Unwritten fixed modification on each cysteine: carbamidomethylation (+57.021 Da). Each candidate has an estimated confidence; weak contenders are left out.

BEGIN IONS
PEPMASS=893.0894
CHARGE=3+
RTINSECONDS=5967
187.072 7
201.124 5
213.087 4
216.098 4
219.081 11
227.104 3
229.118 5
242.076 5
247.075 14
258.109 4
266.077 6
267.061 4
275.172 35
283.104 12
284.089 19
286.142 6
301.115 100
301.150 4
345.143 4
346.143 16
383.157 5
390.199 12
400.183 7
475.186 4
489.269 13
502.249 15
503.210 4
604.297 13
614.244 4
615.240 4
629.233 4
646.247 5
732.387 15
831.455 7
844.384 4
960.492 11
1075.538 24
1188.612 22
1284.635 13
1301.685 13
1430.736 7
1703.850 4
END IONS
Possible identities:
#1 NGEVDMVETGSQELIDQ(deam)VKDVDGAK [0.99]
Theoretical neutral mass: 2676.2436 Da | Precursor mass error: +1.0 ppm | Explained intensity: 84% | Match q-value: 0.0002 | Order not shown by the fragments: N1-E3, D5-M6, V7-Q12, G23-K25
Peak assignments:
187.072,internal-GE
201.124,y2-NH3+
216.098,internal-SQ
219.081,internal-DM-CO
229.118,internal-EV
247.075,internal-DM
258.109,internal-QE
275.172,y3+
283.104,b3-H2O+
284.089,b3-NH3+
286.142,internal-GEV
301.115,b3+
345.143,internal-SQE
346.143,internal-VDM
383.157,b4-NH3+
390.199,y4+
400.183,b4+
475.186,internal-EVDM
489.269,y5+
604.297,y6+
629.233,b6-NH3+
646.247,b6+
732.387,y7+
831.455,y8+
960.492,y9+
1075.538,y10+
1188.612,y11+
1301.685,y12+
1430.736,y13+

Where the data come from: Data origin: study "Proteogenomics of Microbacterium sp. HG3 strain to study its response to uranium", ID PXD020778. Species sampled: Microbacterium sp. Proteins were subjected to digestion with trypsin. Instrument for these spectra: Q Exactive HF.